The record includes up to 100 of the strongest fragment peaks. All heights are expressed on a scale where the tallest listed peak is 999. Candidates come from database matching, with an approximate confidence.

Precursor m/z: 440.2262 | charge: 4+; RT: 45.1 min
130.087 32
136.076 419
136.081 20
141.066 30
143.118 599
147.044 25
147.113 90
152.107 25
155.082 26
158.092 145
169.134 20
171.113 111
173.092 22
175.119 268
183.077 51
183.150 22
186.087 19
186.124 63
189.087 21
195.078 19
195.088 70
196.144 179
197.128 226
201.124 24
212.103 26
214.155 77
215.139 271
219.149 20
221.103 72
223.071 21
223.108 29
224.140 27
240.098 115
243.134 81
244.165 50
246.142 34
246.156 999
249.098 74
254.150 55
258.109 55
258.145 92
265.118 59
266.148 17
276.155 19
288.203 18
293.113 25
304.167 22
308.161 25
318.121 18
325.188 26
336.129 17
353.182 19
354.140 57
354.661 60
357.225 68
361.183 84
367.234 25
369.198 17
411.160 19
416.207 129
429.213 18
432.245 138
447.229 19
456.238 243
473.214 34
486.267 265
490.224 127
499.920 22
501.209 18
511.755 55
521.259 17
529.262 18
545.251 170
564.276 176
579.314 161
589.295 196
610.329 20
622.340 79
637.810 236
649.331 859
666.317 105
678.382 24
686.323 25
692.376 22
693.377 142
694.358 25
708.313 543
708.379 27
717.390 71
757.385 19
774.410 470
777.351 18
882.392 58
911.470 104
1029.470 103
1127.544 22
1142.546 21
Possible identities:
1) LEQIFSEHGKVEDAR	almost certain
Elemental formula: C76H120N22O26 | Monoisotopic mass: 1756.8744 Da | Error: +0.7 ppm | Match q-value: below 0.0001 | From protein: RRM domain-containing protein (KK1_011575, A0A151TE70) | Protein's organism: Cajanus cajan | Order not shown by the fragments: L1-E2, S6-E7
Interpreted peaks: y1 = 175.119 | y2 = 246.156 | y3 = 361.183 | y4 = 490.224 | y5 = 589.295 | y6 = 717.390 | y7 = 774.410 | y8 = 911.470 | y8^2 = 456.238 | y10 = 1127.544 | y10^2 = 564.276 | y11^2 = 637.810 | y12^2 = 694.358 | b2 = 243.134 | b9^2 = 521.259 | y1-NH3 = 158.092 | y7-NH3 = 757.385 | y8-H2O^2 = 447.229 | y9-H2O^2 = 511.755 | b3-H2O = 353.182 | a2 = 215.139 | SEH-H2O internal = 336.129 | SEH internal = 354.140 | SEHG internal = 411.160 | FSEH internal = 501.209

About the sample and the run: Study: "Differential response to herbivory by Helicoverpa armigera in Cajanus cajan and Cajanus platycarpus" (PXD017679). The specimen is from Cajanus cajan. Sample conditions: material: leaf. Enzymatic digestion was performed using trypsin. MS/MS acquired on Q Exactive HF.